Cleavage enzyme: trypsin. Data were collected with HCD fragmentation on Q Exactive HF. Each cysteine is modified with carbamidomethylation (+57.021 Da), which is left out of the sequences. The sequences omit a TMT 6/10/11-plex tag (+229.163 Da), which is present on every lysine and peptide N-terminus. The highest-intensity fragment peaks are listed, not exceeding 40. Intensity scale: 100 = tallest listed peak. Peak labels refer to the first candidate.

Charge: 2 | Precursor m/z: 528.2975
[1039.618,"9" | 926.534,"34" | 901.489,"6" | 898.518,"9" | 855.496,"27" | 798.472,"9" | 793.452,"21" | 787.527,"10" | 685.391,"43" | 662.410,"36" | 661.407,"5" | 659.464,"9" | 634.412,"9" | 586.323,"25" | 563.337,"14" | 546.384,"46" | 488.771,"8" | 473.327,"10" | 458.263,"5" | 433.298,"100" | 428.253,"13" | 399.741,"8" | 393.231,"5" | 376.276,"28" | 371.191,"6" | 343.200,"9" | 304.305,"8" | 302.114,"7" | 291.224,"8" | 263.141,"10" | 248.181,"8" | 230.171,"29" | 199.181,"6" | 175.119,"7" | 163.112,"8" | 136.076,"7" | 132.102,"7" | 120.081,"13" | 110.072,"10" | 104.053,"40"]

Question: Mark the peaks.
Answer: M immonium 104.053 | y1 132.102 | Y immonium 136.076 | whole tag 230.171 | y2 263.141 | b1 393.231 | b3 563.337 | a4 634.412 | b4 662.410 | b5 793.452

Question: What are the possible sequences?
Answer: YIGVMML
Probability: 0.98
Not ruled out: none